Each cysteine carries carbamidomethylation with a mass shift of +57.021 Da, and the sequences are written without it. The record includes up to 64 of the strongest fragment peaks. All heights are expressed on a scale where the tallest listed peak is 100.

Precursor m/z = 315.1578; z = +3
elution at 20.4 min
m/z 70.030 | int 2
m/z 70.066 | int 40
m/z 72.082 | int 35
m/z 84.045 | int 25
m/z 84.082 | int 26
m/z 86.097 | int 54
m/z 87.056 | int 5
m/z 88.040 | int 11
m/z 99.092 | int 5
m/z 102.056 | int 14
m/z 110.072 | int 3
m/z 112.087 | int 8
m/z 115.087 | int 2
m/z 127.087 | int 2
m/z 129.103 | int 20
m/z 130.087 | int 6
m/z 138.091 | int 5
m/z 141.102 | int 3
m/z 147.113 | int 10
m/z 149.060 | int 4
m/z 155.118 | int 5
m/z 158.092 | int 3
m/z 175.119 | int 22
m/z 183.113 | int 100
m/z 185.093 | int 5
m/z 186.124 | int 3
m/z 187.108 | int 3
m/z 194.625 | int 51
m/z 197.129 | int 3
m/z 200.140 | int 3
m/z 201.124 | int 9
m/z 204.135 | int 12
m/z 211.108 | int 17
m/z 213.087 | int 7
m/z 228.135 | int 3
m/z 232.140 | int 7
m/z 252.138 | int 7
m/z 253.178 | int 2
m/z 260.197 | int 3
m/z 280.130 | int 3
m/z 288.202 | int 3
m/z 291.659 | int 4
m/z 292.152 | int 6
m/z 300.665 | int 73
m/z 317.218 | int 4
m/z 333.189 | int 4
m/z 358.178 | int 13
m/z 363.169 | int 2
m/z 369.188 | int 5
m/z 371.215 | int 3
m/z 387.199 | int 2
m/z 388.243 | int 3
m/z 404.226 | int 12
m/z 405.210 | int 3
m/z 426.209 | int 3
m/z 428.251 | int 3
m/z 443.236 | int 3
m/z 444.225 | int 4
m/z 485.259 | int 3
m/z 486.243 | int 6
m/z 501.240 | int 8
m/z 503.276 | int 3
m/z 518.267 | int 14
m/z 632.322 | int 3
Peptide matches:
- EVDPDGRR 99%
Elemental formula: C37H62N14O15
Explained intensity: 50%
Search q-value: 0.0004
Protein's organism: Mus musculus
Order not shown by the fragments: E1-V2, G6-R7
Explained peaks: y5(2+) 300.665 | y3(2+) 194.625 | imm P 70.066 | imm V 72.082 | imm E-H2O 84.045 | y1 175.119 | b2-H2O 211.108 | a1 102.056 | y6(2+) 358.178 | imm D 88.040 | a2 201.124 | imm R-NH3 112.087 | y4(2+) 252.138 | int. DP 213.087 | y5-NH3(2+) 292.152 | y4-NH3 486.243 | int. DP-CO 185.093 | y5-H2O(2+) 291.659 | y3 388.243 | y3-NH3 371.215 | y1-NH3 158.092 | int. PDGR 426.209 | y4-H2O 485.259

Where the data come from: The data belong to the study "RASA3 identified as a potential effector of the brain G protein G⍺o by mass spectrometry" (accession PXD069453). The origin of the sample is Mus musculus. Sample details: material: whole brain lysate immunoprecipitate; treatment: control IgG IP; extract: gel plug in-gel tryptic digest. Digestion protease: trypsin. Mass spectrometer used: Q Exactive Plus.